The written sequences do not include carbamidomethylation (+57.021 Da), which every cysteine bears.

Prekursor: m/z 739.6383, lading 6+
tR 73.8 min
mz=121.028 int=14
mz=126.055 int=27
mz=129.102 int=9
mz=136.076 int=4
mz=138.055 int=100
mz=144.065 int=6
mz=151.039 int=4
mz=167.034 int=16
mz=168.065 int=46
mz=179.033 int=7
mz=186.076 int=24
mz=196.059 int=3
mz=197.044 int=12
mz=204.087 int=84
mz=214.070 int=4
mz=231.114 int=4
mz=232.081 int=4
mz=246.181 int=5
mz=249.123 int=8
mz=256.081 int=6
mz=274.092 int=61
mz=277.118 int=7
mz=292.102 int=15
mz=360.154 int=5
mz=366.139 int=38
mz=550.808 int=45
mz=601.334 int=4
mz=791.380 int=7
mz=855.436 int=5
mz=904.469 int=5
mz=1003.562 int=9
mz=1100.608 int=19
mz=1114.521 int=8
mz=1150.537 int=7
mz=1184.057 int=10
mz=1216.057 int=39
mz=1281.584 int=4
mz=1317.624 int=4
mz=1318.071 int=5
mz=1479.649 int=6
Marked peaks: -
Proposed peptides: unassigned
Precursor neutral mass: 4431.786 Da

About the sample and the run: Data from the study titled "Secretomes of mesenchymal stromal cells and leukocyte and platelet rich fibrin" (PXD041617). The sample material stems from Homo sapiens. Conditions of this sample: material: L-PRF conditioned medium; extract: conditioned medium, 3 kDa ultrafiltration. Cleaved with trypsin. Instrument: LTQ Orbitrap Elite; fragmentation: HCD.